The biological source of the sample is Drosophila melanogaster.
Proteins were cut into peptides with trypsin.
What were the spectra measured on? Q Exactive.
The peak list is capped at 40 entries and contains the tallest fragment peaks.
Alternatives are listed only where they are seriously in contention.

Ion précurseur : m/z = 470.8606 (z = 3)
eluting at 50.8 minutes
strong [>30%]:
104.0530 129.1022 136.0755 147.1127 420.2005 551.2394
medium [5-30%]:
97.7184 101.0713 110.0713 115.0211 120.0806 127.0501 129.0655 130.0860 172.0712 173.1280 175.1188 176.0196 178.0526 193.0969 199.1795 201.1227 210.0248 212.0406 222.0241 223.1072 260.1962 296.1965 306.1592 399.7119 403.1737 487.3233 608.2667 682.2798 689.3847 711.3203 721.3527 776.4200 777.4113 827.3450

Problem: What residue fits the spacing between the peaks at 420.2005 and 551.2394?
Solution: That is a gap of 131.0389, so it matches methionine (M) (residue mass 131.0405).

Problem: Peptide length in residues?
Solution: Length: 12 residues.

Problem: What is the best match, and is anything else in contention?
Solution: GNQNSNNMMNMR, 99%

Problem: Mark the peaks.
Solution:
101.0713 → immonium Q
104.0530 → immonium M
172.0712 → b2
175.1188 → y1
306.1592 → y2
403.1737 → y3-NH3
420.2005 → y3
551.2394 → y4
682.2798 → y5

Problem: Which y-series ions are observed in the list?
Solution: y1, y2, y3, y4 and y5.

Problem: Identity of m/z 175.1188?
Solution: The peak at m/z 175.1188 is assigned to y1, which represents the last residue (R), charge 1+.